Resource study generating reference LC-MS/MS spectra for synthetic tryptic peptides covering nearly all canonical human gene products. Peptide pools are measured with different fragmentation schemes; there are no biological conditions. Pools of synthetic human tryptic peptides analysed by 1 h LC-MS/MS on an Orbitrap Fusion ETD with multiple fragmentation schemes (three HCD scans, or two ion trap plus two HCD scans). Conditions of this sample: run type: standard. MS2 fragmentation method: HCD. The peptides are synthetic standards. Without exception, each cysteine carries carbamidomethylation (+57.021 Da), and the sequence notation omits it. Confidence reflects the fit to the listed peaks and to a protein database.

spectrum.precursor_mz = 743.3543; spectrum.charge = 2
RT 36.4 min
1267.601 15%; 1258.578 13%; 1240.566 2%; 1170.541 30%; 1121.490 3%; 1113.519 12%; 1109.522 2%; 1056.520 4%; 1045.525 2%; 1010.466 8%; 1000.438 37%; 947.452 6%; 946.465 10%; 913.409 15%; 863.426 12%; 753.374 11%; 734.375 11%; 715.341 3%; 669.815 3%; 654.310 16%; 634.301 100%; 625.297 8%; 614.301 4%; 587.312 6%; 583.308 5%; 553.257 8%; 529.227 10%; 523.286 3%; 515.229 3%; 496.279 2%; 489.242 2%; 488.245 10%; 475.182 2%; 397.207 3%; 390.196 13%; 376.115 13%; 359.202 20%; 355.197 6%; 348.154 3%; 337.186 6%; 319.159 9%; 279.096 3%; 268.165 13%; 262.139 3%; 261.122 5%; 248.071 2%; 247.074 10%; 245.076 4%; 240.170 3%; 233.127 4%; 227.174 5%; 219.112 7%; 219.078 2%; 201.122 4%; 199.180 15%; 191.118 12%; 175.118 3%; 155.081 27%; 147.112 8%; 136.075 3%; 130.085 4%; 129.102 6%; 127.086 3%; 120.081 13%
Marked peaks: y1 at 147.112; y2 at 262.139; y3 at 319.159; y4 at 390.196; y5 at 553.257; y6 at 654.310; y7 at 753.374; y8 at 913.409; y9 at 1000.438; y10 at 1113.519; y11 at 1170.541; y12 at 1267.601; y12²⁺ at 634.301; y13²⁺ at 669.815; b2 at 219.112; y1-H2O at 129.102; y1-NH3 at 130.085; y12-H2O²⁺ at 625.297; a2 at 191.118; int. PG-CO at 127.086; int. PG at 155.081; int. LS at 201.122; int. SC at 248.071; int. PGL at 268.165; int. PGLS at 355.197; int. PGLSC at 515.229; imm F at 120.081; imm Y at 136.075
Likeliest peptide: FAPGLSCVTYAGDK - very strong, 99%
Elemental formula: C66H100N16O21S; Monoisotopic mass: 1484.6970 Da; Matched intensity: 64%; Bond coverage: 13 of 13; Order taken from the database: none